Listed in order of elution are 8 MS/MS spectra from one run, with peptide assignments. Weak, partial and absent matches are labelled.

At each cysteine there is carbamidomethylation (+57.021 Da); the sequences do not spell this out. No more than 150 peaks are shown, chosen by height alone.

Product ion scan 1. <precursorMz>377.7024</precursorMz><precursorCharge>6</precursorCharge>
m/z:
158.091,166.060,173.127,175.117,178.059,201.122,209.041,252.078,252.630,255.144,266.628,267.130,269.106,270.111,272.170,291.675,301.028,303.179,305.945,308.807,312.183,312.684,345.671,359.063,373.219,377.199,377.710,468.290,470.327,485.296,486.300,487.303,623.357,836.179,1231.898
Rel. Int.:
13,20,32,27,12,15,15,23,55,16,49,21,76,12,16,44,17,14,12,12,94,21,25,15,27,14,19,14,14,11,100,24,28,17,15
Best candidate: unassigned

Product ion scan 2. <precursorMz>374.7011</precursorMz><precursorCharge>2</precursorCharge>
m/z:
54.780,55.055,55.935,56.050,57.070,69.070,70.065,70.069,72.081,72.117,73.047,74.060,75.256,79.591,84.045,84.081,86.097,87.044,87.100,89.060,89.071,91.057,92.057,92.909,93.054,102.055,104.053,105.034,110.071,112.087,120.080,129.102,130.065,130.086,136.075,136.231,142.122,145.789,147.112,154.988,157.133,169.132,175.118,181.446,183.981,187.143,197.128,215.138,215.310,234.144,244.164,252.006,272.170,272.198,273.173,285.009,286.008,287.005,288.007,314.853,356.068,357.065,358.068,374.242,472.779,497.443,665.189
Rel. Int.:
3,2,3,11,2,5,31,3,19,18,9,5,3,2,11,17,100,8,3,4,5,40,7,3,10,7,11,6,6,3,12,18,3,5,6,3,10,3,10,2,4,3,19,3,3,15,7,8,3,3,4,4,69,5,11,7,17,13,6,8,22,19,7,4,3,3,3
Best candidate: no confident match

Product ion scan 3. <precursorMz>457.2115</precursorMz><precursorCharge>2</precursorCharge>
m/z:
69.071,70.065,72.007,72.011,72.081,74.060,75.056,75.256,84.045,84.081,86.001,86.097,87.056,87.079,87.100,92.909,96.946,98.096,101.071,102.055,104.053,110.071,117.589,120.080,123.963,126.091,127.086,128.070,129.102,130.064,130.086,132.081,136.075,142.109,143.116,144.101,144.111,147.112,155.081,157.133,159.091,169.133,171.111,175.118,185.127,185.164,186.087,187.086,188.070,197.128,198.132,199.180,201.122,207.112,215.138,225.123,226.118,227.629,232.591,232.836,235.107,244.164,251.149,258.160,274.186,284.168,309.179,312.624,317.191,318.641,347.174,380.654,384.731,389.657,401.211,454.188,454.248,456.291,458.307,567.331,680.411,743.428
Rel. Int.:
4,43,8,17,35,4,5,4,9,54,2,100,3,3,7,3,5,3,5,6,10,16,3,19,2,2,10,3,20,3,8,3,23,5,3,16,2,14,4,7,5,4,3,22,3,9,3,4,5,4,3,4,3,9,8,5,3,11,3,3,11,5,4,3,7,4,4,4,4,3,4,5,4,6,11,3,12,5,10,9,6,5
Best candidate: unknown

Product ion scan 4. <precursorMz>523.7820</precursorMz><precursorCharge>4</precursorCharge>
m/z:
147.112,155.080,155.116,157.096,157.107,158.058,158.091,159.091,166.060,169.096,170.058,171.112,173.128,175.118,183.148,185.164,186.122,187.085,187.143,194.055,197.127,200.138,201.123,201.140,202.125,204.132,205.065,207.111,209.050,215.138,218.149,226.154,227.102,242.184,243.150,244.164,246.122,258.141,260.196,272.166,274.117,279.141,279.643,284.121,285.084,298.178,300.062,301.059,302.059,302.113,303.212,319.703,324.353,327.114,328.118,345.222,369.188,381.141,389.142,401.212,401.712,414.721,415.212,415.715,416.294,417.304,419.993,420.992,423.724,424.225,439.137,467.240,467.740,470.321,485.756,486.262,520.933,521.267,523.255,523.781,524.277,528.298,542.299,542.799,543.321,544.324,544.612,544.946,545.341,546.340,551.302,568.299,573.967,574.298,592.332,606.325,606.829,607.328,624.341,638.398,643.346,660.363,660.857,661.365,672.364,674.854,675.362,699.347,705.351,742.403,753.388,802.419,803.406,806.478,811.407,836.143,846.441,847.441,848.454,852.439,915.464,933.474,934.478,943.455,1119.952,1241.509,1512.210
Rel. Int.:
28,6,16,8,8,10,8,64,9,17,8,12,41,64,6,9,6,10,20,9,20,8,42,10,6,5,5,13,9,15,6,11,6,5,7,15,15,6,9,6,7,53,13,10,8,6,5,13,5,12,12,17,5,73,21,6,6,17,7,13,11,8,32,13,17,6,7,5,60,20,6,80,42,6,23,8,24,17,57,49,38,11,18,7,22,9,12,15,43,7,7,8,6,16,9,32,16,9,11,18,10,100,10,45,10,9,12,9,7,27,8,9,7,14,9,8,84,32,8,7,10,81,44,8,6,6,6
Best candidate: no peptide assigned

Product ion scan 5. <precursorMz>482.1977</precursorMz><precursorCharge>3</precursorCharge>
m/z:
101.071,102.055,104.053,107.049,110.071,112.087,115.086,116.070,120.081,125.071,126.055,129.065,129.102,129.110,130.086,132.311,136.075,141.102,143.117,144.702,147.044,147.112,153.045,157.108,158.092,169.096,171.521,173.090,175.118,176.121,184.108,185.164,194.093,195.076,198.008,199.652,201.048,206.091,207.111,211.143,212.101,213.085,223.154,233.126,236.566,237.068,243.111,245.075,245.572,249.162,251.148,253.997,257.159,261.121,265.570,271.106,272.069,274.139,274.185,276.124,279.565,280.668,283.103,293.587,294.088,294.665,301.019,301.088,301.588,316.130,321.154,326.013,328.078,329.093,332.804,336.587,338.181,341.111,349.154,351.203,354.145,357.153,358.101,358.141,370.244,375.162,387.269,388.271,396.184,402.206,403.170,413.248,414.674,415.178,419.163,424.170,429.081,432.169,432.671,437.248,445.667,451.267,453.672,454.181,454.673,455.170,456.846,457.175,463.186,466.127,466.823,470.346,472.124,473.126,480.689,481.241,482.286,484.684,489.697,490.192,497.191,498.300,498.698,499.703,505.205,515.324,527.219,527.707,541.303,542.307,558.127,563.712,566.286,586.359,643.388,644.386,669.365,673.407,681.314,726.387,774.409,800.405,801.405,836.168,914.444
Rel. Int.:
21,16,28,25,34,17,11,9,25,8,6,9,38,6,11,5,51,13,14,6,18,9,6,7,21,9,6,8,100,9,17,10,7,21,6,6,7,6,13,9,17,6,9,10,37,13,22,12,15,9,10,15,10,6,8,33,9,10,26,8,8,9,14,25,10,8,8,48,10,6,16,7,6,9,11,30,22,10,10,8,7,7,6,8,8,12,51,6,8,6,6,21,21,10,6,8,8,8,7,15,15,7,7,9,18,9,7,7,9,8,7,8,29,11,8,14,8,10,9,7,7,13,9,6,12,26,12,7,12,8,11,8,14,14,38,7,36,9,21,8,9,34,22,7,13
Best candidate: no peptide assigned

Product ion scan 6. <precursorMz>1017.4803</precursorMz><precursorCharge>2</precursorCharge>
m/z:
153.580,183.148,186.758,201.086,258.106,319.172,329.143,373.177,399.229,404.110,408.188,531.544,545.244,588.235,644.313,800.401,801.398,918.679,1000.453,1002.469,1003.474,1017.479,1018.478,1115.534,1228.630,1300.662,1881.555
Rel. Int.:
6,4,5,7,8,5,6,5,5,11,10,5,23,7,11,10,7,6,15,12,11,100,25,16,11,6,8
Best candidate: no confident match

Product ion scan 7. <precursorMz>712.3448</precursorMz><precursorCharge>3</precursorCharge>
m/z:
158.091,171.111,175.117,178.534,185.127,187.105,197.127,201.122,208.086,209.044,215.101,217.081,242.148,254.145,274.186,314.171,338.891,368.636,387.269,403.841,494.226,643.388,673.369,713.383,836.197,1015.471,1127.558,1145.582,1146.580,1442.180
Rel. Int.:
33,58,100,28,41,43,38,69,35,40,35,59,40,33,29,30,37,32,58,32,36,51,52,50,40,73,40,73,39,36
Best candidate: no peptide assigned

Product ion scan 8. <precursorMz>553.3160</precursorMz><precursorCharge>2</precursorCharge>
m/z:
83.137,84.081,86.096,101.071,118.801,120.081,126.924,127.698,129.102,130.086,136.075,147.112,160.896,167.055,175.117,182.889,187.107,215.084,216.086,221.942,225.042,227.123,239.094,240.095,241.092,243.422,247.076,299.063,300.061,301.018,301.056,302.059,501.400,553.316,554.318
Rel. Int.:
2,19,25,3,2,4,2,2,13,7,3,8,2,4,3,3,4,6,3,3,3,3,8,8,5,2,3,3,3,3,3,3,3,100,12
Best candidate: none found

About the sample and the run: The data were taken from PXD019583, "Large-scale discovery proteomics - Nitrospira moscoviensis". In terms of species, the sample is from Nitrospira moscoviensis. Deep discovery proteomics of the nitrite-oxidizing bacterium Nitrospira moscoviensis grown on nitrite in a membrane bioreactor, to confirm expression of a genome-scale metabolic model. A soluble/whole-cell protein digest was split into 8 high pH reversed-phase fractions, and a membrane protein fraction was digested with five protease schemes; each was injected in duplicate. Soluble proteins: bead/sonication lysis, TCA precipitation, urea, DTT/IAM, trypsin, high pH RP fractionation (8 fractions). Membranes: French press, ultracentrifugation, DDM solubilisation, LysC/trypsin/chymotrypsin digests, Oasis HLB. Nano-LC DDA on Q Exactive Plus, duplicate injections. Recorded for this sample: run type: fraction series; strain: M-1; genome: NZ_CP011801.1; material: cells; medium: NOB mineral salts medium with nitrite; setting: membrane bioreactor, steady state; extract: soluble protein fraction, high pH reversed-phase fractionated; fraction: high pH fraction 4. Digest: trypsin.